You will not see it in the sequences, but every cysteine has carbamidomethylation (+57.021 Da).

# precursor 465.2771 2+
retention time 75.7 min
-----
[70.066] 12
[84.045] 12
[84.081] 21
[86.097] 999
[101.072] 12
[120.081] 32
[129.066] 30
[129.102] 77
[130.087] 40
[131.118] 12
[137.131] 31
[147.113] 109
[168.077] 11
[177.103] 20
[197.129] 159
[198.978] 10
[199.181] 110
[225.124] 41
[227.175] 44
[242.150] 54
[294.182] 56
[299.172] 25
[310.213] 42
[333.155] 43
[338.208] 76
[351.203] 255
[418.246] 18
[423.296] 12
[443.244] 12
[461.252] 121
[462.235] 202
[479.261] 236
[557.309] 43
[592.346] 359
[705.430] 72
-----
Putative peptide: [Gln->pyro-Glu]-QIIIQGFK
ID confidence: 0.99
Modified residues: cyclisation to pyroglutamate on the N-terminus; Molecular formula: C45H72N10O11; Mass error: +1.6 ppm; Intensity explained: 94%; Cleavages seen: 6 of 7; Protein match: Structural maintenance of chromosomes protein (SMACR_01999, A0A8S8ZS30); Protein's organism: Sordaria macrospora; Residues the ladder does not order: Q1-I2
Identified fragments:
* 86.097 = imm L/I
* 592.346 = y5
* 351.203 = y3
* 479.261 = y4
* 462.235 = y4-17
* 197.129 = a2
* 461.252 = y4-18
* 199.181 = internal II-28
* 147.113 = y1
* 129.102 = y1-18
* 338.208 = b3
* 705.430 = y6
* 294.182 = y2
* 242.150 = internal IQ
* 227.175 = internal II
* 333.155 = internal QGF
* 310.213 = a3
* 225.124 = b2
* 130.087 = y1-17
* 120.081 = imm F
* 299.172 = internal IQG
* 84.081 = imm K-17
* 101.072 = imm Q
* 84.045 = a1

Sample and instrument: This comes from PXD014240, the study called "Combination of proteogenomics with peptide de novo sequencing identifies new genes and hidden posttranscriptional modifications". The biological material was derived from Sordaria macrospora. Digestion protease: trypsin.